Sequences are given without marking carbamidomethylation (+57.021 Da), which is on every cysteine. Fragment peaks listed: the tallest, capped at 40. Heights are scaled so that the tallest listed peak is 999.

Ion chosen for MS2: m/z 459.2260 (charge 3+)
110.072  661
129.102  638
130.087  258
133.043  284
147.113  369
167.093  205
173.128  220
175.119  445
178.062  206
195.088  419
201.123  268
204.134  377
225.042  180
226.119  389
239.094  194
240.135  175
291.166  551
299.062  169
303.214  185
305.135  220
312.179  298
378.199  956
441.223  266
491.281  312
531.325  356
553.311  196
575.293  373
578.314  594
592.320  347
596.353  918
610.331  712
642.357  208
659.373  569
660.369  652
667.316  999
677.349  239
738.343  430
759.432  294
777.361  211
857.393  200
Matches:
1. GHKDTVCSLSSGK | 99%
Chemical formula: C55H94N18O21S; Monoisotopic mass: 1374.6562 Da; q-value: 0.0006; From protein: Phospholipase A-2-activating protein (Plaa, P27612); Organism: Mus musculus; Observed mass: 1374.656 Da; Stretches of unproven order: G1-H2, K3-V6
Annotated peaks: 147.113 [y1], 204.134 [y2], 291.166 [y3], 378.199 [y4], 491.281 [y5], 578.314 [y6], 738.343 [y7], 195.088 [b2], 129.102 [y1-H2O], 130.087 [y1-NH3], 167.093 [a2], 110.072 [imm. H], 133.043 [imm. C(cam)]

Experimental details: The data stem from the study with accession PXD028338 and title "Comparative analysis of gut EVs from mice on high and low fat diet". Material from Mus musculus was analysed. Experimental condition: material: small intestine-derived extracellular vesicles; treatment: high-fat diet; extract: ultracentrifugation and sucrose cushion EV pellet. The protease here was trypsin. Run on Q Exactive HF.